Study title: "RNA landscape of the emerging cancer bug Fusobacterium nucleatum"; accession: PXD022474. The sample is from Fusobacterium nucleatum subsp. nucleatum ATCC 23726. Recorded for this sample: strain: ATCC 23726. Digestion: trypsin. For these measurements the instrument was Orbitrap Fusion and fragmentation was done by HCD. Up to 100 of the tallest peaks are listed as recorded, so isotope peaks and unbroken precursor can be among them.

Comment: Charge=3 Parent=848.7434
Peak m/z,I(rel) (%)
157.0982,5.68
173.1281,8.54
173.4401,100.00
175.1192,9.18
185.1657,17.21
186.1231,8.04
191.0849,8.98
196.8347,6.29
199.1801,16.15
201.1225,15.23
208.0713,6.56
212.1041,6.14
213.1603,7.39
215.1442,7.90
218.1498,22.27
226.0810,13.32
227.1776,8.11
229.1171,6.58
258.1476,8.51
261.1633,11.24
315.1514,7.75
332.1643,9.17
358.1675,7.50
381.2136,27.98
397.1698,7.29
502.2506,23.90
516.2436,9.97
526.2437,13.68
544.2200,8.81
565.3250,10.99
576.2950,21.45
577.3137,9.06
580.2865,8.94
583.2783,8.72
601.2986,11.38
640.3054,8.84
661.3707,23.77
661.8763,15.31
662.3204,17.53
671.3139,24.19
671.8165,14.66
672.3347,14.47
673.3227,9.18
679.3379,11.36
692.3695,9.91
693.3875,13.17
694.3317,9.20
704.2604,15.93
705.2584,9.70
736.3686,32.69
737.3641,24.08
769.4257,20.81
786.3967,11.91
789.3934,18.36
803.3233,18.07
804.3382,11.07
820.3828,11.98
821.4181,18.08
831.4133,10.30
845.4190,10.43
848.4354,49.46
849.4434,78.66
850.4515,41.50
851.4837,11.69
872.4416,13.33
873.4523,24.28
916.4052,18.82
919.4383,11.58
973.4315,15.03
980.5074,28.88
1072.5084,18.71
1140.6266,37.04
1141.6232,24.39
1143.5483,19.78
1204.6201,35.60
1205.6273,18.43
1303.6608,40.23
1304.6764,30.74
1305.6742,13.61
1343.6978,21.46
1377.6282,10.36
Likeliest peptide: [+42.0106]-NSYHC[+57.0215]VIGVSGGKDSTFQAIYAK
Posterior probability: 0.30
Fragment assignments:
201.1225  y2-NH3
218.1498  y2
226.0810  b2-H2O
381.2136  y3
544.2200  b4
565.3250  y5
693.3875  y6
704.2604  b5
705.2584  b5 isotope
786.3967  y15^2
803.3233  b6
916.4052  b7
973.4315  b8
1072.5084  b9
1143.5483  y10